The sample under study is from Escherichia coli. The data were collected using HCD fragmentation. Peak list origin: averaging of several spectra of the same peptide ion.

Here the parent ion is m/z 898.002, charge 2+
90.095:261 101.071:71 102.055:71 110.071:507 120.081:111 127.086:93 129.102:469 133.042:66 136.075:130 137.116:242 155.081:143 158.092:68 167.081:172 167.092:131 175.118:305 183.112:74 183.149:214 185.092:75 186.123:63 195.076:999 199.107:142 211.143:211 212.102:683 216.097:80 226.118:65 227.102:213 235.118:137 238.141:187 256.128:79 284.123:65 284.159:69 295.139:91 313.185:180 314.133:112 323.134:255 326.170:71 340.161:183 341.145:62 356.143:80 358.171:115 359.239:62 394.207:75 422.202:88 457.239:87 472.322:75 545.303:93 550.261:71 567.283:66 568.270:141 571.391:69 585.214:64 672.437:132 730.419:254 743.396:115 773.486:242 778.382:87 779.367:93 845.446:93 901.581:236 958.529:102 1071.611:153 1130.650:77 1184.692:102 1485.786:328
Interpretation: PLVPEENDKTTVIALR (prob. 99%)
Mods: none; Elemental formula: C79H135N21O26; Calculated mass: 1793.9887 Da; Intensity explained: 25%; Bond coverage: 10 of 15; Source protein: DNA-directed RNA polymerase subunit omega (rpoZ, P0A800); Stretches of unproven order: P1-L2, P4-E6, N7-D8, A14-L15
Interpreted peaks: 1485.786 (y13), 175.118 (y1), 773.486 (y7), 901.581 (y8), 183.149 (a2), 211.143 (b2), 672.437 (y6), 743.396 (y13²⁺), 358.171 (NDK internal), 356.143 (PEE internal), 1130.650 (y10), 472.322 (y4), 102.055 (immonium E), 326.170 (VPE internal), 571.391 (y5), 158.092 (y1-NH3), 585.214 (PEEND internal), 359.239 (y3)